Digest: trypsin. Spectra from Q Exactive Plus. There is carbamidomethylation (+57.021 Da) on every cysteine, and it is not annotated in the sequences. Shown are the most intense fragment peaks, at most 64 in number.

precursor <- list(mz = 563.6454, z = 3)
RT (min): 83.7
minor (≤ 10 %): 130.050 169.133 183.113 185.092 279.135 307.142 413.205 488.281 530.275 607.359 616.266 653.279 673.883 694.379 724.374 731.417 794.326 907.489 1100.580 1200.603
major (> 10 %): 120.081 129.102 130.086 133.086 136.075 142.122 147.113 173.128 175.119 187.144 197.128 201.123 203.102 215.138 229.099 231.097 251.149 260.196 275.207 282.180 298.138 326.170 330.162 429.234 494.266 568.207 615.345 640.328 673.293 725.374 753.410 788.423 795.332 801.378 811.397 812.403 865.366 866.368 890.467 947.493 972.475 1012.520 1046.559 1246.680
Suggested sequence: ITEVSLVGHLSYDKK (99%)
Mods: none
Formula: C76H125N19O24
Error: -0.1 ppm
Share of listed intensity explained: 61%
Bonds covered: 11 of 14
Residues the ladder does not order: E3-V4, S11-D13
Peak annotations:
y1	147.113
y8	947.493
y1-H2O	129.102
internal SL	201.123
a2	187.144
y1-NH3	130.086
internal TE	231.097
internal SL-CO	173.128
b2	215.138
y2	275.207
b2-H2O	197.128
y9	1046.559
y11	1246.680
y5	640.328
immonium Y	136.075
internal TE-CO	203.102
y6	753.410
b3-H2O	326.170
internal TEV	330.162
y14^2	788.423
internal HL	251.149
y7	890.467
internal EVSL	429.234
internal SL-H2O	183.113
b5	530.275